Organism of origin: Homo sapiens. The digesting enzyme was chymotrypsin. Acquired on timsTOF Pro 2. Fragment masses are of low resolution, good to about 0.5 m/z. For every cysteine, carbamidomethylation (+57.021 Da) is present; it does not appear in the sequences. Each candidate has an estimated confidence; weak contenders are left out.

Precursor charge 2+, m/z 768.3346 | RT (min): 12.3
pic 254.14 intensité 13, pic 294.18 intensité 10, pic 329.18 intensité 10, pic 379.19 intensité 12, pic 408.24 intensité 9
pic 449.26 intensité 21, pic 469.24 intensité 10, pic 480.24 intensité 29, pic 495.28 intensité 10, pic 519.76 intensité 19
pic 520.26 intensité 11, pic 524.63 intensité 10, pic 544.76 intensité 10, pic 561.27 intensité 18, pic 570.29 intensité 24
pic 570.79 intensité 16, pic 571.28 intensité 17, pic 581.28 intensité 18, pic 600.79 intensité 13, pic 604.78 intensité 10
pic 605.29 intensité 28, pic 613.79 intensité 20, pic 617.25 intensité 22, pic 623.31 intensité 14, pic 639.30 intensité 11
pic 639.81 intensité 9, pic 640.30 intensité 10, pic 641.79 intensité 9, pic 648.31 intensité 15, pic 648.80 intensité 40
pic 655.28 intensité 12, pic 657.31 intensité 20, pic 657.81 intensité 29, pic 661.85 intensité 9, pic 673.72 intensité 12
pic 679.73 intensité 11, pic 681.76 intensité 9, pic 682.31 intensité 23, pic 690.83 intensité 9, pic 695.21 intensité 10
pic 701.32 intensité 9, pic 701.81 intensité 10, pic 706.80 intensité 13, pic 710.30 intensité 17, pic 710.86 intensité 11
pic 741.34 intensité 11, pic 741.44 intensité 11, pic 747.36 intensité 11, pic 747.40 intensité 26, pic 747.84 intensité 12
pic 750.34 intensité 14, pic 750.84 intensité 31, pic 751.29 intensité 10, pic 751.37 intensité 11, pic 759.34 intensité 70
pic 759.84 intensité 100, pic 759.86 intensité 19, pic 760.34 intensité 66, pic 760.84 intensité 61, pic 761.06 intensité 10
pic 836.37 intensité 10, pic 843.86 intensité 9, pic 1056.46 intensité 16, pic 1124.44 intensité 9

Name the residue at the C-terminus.
Tryptophan, i.e. W.

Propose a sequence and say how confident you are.
AAQHSQSGSTTTSSW
Reliability: confident, 99%

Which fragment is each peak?
y3 at 379.19 | y4 at 480.24 | y5 at 581.28 | y6 at 682.31 | b4 at 408.24 | b5 at 495.28 | b6 at 623.31 | b7 at 710.30 | b11 at 1056.46 | b3-NH3 at 254.14 | b6-H2O at 605.29 | b8-NH3 at 750.34 | b9-H2O at 836.37 | parent-H2O++ at 759.34

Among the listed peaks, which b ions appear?
b4, b5, b6, b7 and b11.

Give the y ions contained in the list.
y3, y4, y5 and y6.